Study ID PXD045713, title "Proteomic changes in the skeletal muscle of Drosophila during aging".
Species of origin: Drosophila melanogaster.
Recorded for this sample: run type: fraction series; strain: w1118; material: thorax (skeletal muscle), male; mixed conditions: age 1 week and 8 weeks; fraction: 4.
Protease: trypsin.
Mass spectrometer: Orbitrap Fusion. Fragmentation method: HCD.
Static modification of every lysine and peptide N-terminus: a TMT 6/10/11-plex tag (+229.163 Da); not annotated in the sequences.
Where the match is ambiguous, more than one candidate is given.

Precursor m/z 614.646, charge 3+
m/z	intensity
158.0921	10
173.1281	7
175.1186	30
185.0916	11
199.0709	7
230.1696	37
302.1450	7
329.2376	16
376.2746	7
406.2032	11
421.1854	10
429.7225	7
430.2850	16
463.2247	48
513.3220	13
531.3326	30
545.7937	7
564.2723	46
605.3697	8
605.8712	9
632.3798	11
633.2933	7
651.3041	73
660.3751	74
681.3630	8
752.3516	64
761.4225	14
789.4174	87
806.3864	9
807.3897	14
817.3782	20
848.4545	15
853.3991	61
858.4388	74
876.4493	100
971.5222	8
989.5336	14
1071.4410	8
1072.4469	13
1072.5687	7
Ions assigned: 158.09 = y1-NH3+, 175.12 = y1+, 230.17 = intact tag, 302.15 = y3-NH3+, 329.24 = b1+, 406.20 = y4+, 430.29 = b2+, 463.22 = y5+, 513.32 = b3-H2O+, 531.33 = b3+, 564.27 = y6+, 632.38 = a4+, 633.29 = y7-H2O+, 651.30 = y7+, 660.38 = b4+, 752.35 = y8+, 761.42 = a5+, 789.42 = b5+, 848.45 = a6+, 853.40 = y9+, 858.44 = b6-H2O+, 876.45 = b6+, 971.52 = b7-H2O+, 989.53 = b7+, 1072.57 = b8-H2O+
Top hit: VTTEESLTTSTGSSGR - 99%
PTMs: only the fixed ones
Molecular formula: C71[13C]4H129N20[15N]O32
Calculated monoisotopic mass: 1840.9217 Da
Intensity explained: 86%
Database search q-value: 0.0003
Measured neutral mass: 1840.916 Da
Stretches of unproven order: S13-G15